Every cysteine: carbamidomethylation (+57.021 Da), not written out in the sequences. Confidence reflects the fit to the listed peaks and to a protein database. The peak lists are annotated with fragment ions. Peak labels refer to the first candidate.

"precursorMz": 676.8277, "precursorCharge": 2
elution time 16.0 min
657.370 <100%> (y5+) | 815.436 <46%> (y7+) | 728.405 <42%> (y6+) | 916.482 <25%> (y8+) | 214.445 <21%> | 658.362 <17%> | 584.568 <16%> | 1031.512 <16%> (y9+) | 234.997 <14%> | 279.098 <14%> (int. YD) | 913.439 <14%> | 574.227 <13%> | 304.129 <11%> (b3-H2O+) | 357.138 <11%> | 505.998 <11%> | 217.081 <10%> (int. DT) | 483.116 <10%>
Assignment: ASYDTSAPNAK[+72.0211]R (prob. 40%)
Precursor neutral mass: 1351.641 Da

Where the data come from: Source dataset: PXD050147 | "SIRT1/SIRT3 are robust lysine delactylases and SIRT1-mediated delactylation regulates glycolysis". The sample originates from Homo sapiens. Experimental condition: strain: HepG2; material: cells; health: hepatoblastoma; genotype: wild type; extract: lysine lactylation peptide enrichment (pan anti-Kla). enzyme=trypsin. Setup: Q Exactive HF, HCD.